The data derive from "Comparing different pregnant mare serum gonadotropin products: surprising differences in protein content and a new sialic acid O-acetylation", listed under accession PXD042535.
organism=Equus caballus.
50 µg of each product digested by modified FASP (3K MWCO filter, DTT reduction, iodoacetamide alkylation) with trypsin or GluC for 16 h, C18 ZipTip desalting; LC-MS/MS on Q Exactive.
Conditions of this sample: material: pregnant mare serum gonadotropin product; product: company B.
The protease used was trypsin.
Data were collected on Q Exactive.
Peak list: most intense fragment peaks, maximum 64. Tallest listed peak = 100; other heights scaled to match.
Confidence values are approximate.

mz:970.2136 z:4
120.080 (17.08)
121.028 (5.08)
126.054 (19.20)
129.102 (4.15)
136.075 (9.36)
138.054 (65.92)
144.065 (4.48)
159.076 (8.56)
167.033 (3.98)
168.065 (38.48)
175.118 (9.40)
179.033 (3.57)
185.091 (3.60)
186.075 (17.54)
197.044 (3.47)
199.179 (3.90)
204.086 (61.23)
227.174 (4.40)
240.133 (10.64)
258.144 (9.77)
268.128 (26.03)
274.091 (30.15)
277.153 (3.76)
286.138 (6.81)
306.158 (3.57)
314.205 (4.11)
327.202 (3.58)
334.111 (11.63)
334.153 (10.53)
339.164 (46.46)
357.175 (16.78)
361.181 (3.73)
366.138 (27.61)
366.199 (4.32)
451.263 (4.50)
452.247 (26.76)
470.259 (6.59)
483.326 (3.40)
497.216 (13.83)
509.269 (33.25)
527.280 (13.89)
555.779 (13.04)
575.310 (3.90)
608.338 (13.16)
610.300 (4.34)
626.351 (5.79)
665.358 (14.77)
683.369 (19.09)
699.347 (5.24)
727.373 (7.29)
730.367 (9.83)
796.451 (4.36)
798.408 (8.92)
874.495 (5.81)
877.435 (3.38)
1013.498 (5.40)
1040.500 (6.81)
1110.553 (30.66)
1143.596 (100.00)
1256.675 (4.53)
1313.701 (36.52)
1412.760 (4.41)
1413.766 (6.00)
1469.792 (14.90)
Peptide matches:
  LLSLAEQQLVDC[+57.0215]AQNFNNHGC[+57.0215]QGGLPSQAFEYIR - 60%
Observed mass: 3876.825 Da
Peak labels: 1110.553 (y9) | 120.080 (immonium F) | 555.779 (y9²⁺) | 175.118 (y1) | 136.075 (immonium Y) | 798.408 (y6) | 727.373 (y5) | 1013.498 (y8) | 451.263 (y3) | 227.174 (b2) | 314.205 (b3) | 199.179 (a2)